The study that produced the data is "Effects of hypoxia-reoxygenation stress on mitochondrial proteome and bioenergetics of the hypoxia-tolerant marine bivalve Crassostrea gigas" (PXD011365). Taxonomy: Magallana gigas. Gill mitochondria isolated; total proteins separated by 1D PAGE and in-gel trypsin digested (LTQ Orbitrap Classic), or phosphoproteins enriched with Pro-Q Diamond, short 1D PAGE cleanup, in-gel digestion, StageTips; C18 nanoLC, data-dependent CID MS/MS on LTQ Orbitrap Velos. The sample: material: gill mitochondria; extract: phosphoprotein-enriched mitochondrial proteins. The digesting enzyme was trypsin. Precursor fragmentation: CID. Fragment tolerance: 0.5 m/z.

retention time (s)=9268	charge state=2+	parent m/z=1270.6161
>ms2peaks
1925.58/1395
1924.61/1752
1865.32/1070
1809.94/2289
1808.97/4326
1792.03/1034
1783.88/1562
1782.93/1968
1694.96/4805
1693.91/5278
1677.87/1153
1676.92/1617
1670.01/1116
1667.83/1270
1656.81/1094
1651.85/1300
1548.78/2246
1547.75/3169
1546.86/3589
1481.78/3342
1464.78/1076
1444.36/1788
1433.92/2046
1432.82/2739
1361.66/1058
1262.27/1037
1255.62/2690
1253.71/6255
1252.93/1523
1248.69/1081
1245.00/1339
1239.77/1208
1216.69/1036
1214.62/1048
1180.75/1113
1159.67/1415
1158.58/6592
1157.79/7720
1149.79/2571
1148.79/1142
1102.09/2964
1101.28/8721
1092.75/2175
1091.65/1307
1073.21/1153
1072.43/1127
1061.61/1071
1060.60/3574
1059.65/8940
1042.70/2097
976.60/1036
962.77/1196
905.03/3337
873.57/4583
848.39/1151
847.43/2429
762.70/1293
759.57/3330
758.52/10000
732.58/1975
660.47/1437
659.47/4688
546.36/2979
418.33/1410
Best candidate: LLLGGYDDFNC[Carbamidomethyl]NVWDVLKQDR (confident)
Molecular formula: C113H170N30O35S; Calculated mass: 2539.2166 Da; Cleavages seen: 13 of 20; Measured neutral mass: 2539.218 Da; Stretches of unproven order: G4-Y6, C11-V13, Q19-R21
What each peak is:
y3	418.33
y4	546.36
y5	659.47
y6	758.52
y7	873.57
y8	1059.65
y11	1432.82
y12	1546.86
y13	1693.91
y14	1808.97
y14 2+	905.03
y15 2+	962.77
y18 2+	1101.28
y19 2+	1157.79
b7	732.58
b8	847.43
b13	1481.78
b14	1667.83
b15	1782.93
y8-NH3	1042.70
y13-NH3	1676.92
y19-H2O 2+	1148.79
b9-H2O	976.60
b10-NH3	1091.65
b13-NH3	1464.78
y5 isotope	660.47
y6 isotope	759.57
b8 isotope	848.39
y8 isotope	1060.60
y11 isotope	1433.92
y12 isotope	1547.75
y13-NH3 isotope	1677.87
y13 isotope	1694.96
b15 isotope	1783.88
y14 isotope	1809.94